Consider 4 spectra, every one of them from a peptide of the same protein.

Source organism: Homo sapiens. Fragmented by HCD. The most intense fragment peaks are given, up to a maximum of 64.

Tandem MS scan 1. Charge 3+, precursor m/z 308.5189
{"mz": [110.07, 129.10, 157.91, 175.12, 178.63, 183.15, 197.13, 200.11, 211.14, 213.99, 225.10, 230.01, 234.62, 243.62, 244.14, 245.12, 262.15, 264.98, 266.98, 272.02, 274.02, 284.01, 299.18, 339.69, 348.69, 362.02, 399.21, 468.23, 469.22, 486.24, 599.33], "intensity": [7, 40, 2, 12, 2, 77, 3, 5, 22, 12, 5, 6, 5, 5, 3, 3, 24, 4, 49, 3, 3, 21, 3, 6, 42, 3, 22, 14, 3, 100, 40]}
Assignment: KVPLSHSR, probability 99%
Ion assignments:
110.07  imm(H)
175.12  y1
197.13  int VP
200.11  y3++
211.14  b2-NH3
225.10  int SH
234.62  y4-H2O++
243.62  y4++
244.14  y2-H2O
245.12  y2-NH3
262.15  y2
339.69  y6-H2O++
348.69  y6++
399.21  y3
468.23  y4-H2O
486.24  y4
599.33  y5

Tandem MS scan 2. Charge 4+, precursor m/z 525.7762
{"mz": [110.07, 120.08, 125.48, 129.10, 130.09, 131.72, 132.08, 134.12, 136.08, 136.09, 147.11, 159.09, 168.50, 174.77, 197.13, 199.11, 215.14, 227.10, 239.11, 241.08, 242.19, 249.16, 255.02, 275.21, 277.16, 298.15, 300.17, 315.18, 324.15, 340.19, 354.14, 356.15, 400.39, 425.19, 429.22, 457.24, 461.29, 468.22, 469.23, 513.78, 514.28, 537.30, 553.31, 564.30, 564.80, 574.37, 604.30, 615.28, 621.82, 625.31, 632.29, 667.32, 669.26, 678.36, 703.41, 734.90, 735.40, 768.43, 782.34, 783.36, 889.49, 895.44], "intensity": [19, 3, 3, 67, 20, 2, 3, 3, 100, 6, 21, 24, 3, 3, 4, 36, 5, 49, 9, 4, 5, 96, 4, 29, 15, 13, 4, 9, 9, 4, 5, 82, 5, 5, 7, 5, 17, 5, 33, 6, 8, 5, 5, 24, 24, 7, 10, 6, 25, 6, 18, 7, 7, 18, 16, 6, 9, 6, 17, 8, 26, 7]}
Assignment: LYPEEILDTHWELWKK, probability 99%
Ion assignments:
110.07  imm(H)
129.10  y1-H2O
130.09  y1-NH3
136.08  imm(Y)
147.11  y1
159.09  imm(W)
199.11  int PE-CO
227.10  int PE
239.11  int TH
249.16  a2
275.21  y2
277.16  b2
315.18  int WK
324.15  int HW
356.15  int PEE
425.19  int THW
429.22  int WEL
461.29  y3
469.23  int PEEI
513.78  y7++
564.30  y8++
564.80  y8++ isotope
574.37  y4
604.30  a5
621.82  y9++
632.29  b5
678.36  y10++
703.41  y5
734.90  y11++
735.40  y11++ isotope
889.49  y6

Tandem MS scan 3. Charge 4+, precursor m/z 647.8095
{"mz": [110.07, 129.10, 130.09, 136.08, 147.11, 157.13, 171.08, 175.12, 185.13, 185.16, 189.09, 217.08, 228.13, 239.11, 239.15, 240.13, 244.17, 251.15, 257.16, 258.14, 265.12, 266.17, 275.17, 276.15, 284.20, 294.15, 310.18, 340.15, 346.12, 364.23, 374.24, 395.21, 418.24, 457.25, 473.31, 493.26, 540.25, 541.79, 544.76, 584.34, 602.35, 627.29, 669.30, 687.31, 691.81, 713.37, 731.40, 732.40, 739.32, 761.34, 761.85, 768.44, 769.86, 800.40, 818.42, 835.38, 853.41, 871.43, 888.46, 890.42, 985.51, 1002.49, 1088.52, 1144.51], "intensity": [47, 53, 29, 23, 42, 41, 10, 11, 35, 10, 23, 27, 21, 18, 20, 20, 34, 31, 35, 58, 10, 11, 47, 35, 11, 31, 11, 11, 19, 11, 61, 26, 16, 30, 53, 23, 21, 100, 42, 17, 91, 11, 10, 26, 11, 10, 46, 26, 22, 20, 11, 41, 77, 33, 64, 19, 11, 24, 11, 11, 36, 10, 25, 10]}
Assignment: GVHTYELAMNHLGDMTSEEVVQK, probability 99%
Ion assignments:
110.07  imm(H)
129.10  a2
130.09  y1-NH3
136.08  imm(Y)
147.11  y1
157.13  int LA-CO
171.08  int TS-H2O
185.13  int LA
189.09  int TS
217.08  int SE
228.13  int VQ
239.11  int HT
251.15  int HL
257.16  y2-H2O
258.14  y2-NH3
265.12  int TY
266.17  a3
275.17  y2
276.15  b3-H2O
294.15  b3
346.12  int SEE
374.24  y3
395.21  b4
473.31  y4
540.25  b5-H2O
584.34  y5-H2O
602.35  y5
627.29  b11++
669.30  b6-H2O
687.31  b6
761.34  b14-NH3++
769.86  b14++
800.40  b7
818.42  y7
835.38  b15++
853.41  b8-H2O
871.43  b8

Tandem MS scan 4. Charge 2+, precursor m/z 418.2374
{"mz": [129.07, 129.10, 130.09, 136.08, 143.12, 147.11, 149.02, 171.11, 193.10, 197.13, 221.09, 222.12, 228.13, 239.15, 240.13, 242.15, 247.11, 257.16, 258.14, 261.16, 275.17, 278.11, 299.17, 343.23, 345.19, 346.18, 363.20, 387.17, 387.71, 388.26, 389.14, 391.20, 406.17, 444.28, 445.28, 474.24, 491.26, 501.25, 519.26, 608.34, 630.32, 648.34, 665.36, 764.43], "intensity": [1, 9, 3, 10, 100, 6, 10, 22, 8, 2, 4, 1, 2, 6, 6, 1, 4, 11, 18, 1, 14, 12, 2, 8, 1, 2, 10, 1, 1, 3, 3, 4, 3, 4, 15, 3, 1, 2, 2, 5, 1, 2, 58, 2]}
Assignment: AVGYGIQK, probability 99%
Ion assignments:
129.10  y1-H2O
130.09  y1-NH3
136.08  imm(Y)
143.12  a2
147.11  y1
171.11  b2
193.10  int GY-CO
221.09  int GY
228.13  b3
242.15  int IQ
257.16  y2-H2O
258.14  y2-NH3
275.17  y2
278.11  int GYG
299.17  int GIQ
363.20  a4
388.26  y3
391.20  b4
445.28  y4
608.34  y5
665.36  y6
764.43  y7

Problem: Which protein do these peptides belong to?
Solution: Cathepsin K (CTSK, P43235).

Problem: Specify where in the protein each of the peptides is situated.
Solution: LYPEEILDTHWELWKK (16-31), GVHTYELAMNHLGDMTSEEVVQK (67-89), KVPLSHSR (94-101), AVGYGIQK (280-287).

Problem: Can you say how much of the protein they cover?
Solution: They account for 55 of the protein's 329 residues (17%).